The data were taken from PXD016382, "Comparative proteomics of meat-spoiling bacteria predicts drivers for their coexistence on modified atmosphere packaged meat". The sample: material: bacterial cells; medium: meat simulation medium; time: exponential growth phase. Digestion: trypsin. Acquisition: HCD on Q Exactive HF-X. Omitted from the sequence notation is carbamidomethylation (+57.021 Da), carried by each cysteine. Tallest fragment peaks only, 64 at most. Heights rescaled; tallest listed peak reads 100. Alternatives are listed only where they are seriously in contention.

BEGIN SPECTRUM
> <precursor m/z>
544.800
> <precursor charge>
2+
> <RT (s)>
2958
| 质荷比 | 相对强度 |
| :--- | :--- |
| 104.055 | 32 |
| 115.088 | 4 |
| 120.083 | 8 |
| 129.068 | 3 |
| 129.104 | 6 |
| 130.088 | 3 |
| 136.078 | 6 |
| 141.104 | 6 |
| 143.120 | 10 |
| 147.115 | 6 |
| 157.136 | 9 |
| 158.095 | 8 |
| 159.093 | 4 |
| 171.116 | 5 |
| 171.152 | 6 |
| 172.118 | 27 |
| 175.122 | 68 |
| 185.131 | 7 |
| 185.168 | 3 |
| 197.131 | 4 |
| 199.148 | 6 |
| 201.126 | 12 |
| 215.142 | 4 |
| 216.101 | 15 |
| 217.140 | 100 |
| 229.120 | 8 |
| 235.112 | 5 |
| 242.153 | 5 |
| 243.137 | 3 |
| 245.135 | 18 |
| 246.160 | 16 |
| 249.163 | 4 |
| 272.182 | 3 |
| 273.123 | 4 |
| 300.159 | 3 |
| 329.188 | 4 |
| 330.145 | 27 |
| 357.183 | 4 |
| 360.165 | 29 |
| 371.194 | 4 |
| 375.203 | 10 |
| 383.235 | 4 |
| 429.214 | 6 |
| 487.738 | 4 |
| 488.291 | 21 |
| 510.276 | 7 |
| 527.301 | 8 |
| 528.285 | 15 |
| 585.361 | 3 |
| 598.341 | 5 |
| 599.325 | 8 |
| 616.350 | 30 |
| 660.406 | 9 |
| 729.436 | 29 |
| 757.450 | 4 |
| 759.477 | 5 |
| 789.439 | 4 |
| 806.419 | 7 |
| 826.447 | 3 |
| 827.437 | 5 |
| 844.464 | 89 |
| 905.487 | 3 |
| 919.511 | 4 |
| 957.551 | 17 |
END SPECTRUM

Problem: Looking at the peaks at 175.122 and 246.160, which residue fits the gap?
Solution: The interval measures 71.038 and matches alanine (A), residue mass 71.037.

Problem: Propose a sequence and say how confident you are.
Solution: MLDLQLEAR (99%)

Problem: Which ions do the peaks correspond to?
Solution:
104.055	imm. M
158.095	y1-17
175.122	y1
201.126	LD-28 internal
215.142	LE-28 internal
217.140	a2
229.120	LD internal
242.153	LQ internal
243.137	LE internal
245.135	b2
246.160	y2
357.183	DLQ internal
360.165	b3
375.203	y3
488.291	y4
598.341	y5-18
599.325	y5-17
616.350	y5
729.436	y6
826.447	y7-18
827.437	y7-17
844.464	y7
957.551	y8

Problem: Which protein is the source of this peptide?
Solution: Peptidase M16 (CNY62_03405, A0A1D2KBB4, Brochothrix thermosphacta), residues 1 to 9 (not unique: other genes encoding it, 1).

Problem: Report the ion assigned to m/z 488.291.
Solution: Peak m/z 488.291 -> y4: the last 4 residues (LEAR), charge 1+.

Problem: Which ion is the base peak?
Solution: That's a2 at m/z 217.140, in other words the first 2 residues (ML), charge 1+, minus CO.

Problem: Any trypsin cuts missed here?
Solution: No site was missed.